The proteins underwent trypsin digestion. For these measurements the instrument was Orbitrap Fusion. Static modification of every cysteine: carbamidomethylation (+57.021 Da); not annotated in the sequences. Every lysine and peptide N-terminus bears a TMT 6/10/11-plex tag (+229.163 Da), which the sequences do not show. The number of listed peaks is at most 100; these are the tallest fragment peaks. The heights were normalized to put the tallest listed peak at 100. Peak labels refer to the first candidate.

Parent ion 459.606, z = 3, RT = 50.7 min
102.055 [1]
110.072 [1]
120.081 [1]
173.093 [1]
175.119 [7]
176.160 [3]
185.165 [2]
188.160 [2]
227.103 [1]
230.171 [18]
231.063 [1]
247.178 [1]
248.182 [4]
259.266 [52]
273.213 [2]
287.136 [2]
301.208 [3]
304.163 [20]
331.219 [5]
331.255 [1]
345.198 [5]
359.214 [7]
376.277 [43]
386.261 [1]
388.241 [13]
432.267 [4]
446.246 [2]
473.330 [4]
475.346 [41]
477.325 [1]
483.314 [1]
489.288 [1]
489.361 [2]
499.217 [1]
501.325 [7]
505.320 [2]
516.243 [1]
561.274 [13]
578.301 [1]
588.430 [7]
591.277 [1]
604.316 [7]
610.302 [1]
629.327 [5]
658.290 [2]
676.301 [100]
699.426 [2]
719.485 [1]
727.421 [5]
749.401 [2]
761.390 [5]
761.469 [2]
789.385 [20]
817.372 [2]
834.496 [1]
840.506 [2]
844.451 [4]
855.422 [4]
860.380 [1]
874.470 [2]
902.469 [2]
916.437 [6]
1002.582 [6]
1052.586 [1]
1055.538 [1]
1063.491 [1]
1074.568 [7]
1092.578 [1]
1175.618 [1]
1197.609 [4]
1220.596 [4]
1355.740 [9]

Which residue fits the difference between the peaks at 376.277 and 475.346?
Here the gap is 99.069, a match for valine (V) with its residue mass of 99.068.

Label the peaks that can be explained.
ion	m/z
y1 +K	376.277
y2 +V	475.346
y3 +L	588.430
b1 +E	359.214
b2 +S	446.246
b3 +D	561.274
b4 +D	676.301
b5 +L	789.385
b6 +L	902.469
b4-H2O	658.290
a1	331.219
a5	761.390
a6	874.470
internal DD	231.063
E immonium	102.055
whole tag	230.171

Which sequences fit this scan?
ESDDLLVK
Reliability: 99%

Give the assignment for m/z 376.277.
m/z 376.277 corresponds to y1, i.e. the last residue (K), charge 1+.

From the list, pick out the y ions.
y1, y2 and y3.

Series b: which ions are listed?
b1, b2, b3, b4, b5 and b6.